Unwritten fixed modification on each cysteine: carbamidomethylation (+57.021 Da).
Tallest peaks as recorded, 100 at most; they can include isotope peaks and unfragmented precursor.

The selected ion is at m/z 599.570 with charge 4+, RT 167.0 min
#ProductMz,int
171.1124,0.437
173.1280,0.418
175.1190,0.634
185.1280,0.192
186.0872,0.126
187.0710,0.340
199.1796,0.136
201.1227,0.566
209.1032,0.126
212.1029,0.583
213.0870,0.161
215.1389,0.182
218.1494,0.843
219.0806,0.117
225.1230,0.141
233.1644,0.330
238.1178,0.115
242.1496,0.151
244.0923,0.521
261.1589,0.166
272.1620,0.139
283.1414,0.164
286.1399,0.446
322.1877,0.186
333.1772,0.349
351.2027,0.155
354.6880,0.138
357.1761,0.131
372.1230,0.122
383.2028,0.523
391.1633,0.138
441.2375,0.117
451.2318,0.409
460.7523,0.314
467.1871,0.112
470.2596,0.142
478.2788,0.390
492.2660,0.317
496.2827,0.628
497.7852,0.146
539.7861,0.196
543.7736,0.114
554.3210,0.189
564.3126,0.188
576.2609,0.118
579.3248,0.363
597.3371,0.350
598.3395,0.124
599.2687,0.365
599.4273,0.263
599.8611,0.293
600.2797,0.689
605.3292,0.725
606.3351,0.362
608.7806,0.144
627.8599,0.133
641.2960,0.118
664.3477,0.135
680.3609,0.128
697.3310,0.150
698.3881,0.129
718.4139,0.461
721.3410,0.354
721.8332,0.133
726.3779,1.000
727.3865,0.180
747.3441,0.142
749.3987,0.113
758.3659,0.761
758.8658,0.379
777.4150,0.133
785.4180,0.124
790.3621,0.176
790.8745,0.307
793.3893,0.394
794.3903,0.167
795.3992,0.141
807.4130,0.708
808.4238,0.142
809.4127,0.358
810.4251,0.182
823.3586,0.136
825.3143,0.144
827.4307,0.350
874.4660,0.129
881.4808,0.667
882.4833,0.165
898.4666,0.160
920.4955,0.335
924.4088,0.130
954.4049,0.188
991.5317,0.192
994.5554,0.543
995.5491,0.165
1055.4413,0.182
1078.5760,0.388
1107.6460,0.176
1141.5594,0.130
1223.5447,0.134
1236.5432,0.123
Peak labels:
y2-17 201.1227
y2 218.1494
y3 333.1772
y7-17(2+) 351.2027
b6-18(2+) 354.6880
b3 383.2028
int. DQF 391.1633
y8(2+) 441.2375
b4-18 478.2788
b4 496.2827
y9(2+) 497.7852
y10(2+) 554.3210
b5-18 579.3248
b5 597.3371
b5+i 598.3395
y6 605.3292
y6+i 606.3351
y11(2+) 627.8599
a6 698.3881
y7 718.4139
b6 726.3779
b6+i 727.3865
y13(2+) 749.3987
b7-18 809.4127
b7 827.4307
y8 881.4808
y8+i 882.4833
b8 898.4666
y9 994.5554
y10 1107.6460
b10 1141.5594
Ranking:
  RPELTETADQFILYLGSKN[Deamidated]AK, almost certain, 99%
PTMs: deamidation on N19
Intensity explained: 39%
Cleavages seen: 14 of 20
Taxon: Homo sapiens
Measured neutral mass: 2394.251 Da

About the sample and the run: organism=Homo sapiens. Conditions of this sample: material: saphenous vein tissue; clinical group: varicose vein; extract: 4 M guanidine hydrochloride extract. The peptides result from digestion with trypsin. Spectra were acquired by HCD fragmentation.